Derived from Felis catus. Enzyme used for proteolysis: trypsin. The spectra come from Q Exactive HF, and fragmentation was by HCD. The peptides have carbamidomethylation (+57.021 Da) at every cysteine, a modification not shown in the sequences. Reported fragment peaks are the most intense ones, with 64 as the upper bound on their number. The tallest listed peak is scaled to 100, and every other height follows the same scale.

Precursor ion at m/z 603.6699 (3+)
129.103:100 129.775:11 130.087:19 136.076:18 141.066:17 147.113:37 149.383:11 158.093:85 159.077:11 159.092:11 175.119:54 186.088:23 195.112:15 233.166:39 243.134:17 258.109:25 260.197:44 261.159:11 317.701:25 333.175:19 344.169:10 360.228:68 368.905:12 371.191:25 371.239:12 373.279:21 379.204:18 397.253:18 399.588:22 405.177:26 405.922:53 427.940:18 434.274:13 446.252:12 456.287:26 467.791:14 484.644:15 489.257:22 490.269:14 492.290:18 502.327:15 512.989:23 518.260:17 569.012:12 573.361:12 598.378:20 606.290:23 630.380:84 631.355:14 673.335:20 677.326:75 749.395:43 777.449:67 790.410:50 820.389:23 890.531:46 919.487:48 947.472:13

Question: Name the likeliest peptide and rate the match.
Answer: NAMDKLFVLFGAEILK
Probability: 99%

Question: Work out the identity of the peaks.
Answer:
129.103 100 y1-H2O
129.775 11 unassigned
130.087 19 y1-NH3
136.076 18 unassigned
141.066 17 unassigned
147.113 37 y1
149.383 11 unassigned
158.093 85 a2
159.077 11 unassigned
159.092 11 unassigned
175.119 54 unassigned
186.088 23 b2
195.112 15 unassigned
233.166 39 unassigned
243.134 17 unassigned
258.109 25 int GAE
260.197 44 y2
261.159 11 unassigned
317.701 25 unassigned
333.175 19 unassigned
344.169 10 unassigned
360.228 68 int LFV
368.905 12 unassigned
371.191 25 int GAEI
371.239 12 unassigned
373.279 21 y3
379.204 18 unassigned
397.253 18 unassigned
399.588 22 unassigned
405.177 26 int FGAE
405.922 53 unassigned
427.940 18 unassigned
434.274 13 unassigned
446.252 12 unassigned
456.287 26 unassigned
467.791 14 unassigned
484.644 15 unassigned
489.257 22 unassigned
490.269 14 unassigned
492.290 18 unassigned
502.327 15 y4
512.989 23 unassigned
518.260 17 unassigned
569.012 12 unassigned
573.361 12 y5
598.378 20 unassigned
606.290 23 unassigned
630.380 84 y6
631.355 14 unassigned
673.335 20 b6
677.326 75 unassigned
749.395 43 unassigned
777.449 67 y7
790.410 50 unassigned
820.389 23 b7
890.531 46 y8
919.487 48 b8
947.472 13 unassigned

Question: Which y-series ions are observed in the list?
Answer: y1, y2, y3, y4, y5, y6, y7 and y8.

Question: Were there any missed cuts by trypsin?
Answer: Missed cleavages: 1; C-terminal to K5.

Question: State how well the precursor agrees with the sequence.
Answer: The expected m/z is 603.6708, making the error -1.5 ppm.

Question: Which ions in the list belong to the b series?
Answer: b2, b6, b7 and b8.